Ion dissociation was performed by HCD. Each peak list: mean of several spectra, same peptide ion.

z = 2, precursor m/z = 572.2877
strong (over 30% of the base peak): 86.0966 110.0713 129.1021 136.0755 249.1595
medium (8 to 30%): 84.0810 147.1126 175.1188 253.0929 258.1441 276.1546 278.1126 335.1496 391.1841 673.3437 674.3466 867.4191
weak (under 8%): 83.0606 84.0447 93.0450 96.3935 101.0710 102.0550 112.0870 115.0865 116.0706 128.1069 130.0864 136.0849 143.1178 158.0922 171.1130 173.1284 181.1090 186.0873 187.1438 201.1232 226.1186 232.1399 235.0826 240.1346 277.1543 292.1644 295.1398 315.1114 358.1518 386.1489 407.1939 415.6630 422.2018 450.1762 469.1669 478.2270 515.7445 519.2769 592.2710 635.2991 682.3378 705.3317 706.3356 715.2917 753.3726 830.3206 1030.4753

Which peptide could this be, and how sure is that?
IYNAYKDEK (prob. 0.99)

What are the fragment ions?
imm(L/I) (86.0966), imm(Y) (136.0755), y1-H2O (129.1021), a2 (249.1595), imm(K-NH3) (84.0810), y2-H2O (258.1441), y2 (276.1546), y1 (147.1126), int YN (278.1126), y7 (867.4191), int NA-CO (158.0922), y1-NH3 (130.0864), b2 (277.1543), y4 (519.2769), y5 (682.3378), int YK (292.1644), int NA (186.0873), y8²⁺ (515.7445), imm(E-H2O) (84.0447), imm(E) (102.0550), int AYKD (478.2270), int YKD (407.1939), y8 (1030.4753)

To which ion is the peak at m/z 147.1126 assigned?
Peak at m/z 147.1126, assigned y1: the last residue (K), charge 1+.

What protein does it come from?
Bifunctional aldehyde-alcohol dehydrogenase AdhE (adhE, P0A9Q7), residues 76 to 84.

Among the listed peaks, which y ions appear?
y1, y2, y4, y5, y7 and y8.

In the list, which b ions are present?
b2.